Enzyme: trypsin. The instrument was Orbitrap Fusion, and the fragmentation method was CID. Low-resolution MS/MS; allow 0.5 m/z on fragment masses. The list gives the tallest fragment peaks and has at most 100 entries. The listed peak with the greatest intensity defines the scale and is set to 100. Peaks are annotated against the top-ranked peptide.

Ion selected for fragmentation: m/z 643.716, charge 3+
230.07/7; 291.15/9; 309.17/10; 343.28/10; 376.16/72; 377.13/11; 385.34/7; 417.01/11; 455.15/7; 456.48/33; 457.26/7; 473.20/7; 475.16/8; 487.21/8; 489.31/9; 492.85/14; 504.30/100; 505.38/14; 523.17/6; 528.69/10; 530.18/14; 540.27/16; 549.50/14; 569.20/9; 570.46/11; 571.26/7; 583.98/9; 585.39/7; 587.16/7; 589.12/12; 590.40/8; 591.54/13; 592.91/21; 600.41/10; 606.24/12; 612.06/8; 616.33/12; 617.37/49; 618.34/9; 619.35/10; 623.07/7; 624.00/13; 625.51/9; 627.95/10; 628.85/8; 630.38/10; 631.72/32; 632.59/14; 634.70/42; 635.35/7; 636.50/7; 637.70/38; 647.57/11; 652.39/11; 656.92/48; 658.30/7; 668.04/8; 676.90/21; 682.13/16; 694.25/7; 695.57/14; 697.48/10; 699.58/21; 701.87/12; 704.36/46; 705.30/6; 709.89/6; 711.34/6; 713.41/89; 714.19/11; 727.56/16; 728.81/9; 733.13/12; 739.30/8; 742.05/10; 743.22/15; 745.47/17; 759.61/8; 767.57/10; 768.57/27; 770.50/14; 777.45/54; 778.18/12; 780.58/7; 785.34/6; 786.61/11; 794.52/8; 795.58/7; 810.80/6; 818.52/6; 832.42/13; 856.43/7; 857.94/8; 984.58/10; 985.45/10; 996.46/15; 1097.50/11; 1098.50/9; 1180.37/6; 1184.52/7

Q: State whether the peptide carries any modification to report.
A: Yes. Mods: a TMT 6/10/11-plex tag on the N-terminus, a TMT 6/10/11-plex tag on K3 and a TMT 6/10/11-plex tag on K10.

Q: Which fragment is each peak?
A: 376.16 (y_1), 504.30 (y_2), 617.37 (y_3), 745.47 (y_4), 473.20 (y_6 2+), 984.58 (b_4), 492.85 (b_4 2+), 1184.52 (b_6), 592.91 (b_6 2+), 656.92 (b_7 2+), 713.41 (b_8 2+), 777.45 (b_9 2+), 583.98 (b_6-H2O 2+), 704.36 (b_8-H2O 2+), 637.70 (prec-H2O 3+), 377.13 (y_1 iso1), 505.38 (y_2 iso1), 618.34 (y_3 iso1)

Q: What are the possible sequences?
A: (+229.16)-YAK(+229.16)YAEQIQK(+229.16) [0.99]

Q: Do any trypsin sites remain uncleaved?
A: No cut occurred after K3, so the count is 1.

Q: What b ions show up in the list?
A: b4, b6, b7, b8 and b9.